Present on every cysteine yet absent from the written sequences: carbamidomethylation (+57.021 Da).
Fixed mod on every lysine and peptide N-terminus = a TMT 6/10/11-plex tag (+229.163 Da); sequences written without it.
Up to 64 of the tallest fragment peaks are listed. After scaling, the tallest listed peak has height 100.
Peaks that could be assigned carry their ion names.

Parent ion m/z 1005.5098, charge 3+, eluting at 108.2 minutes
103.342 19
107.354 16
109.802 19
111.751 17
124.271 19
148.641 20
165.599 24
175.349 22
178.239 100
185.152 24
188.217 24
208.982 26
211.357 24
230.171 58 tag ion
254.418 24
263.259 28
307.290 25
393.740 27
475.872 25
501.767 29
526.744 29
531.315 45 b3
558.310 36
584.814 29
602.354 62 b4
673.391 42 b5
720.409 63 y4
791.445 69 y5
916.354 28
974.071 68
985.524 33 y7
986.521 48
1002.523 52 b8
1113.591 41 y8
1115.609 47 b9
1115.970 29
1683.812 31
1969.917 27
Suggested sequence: MVAAATNNLCEAANAAVQGHASQEK (90%)
Modified residues: only the fixed ones; Monoisotopic mass: 3013.5115 Da; Precursor mass error: -1.3 ppm; Explained intensity: 38%; Cleavages seen: 9 of 24; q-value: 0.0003; Measured neutral mass: 3013.508 Da; Stretches of unproven order: M1-A3, T6-N8, C10-V17, G19-H20, S22-K25

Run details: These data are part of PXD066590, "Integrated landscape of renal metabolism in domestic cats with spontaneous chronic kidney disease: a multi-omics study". The sample was taken from Felis catus. Sample details: material: kidney medulla. Digest: trypsin. MS used: Orbitrap Fusion Lumos.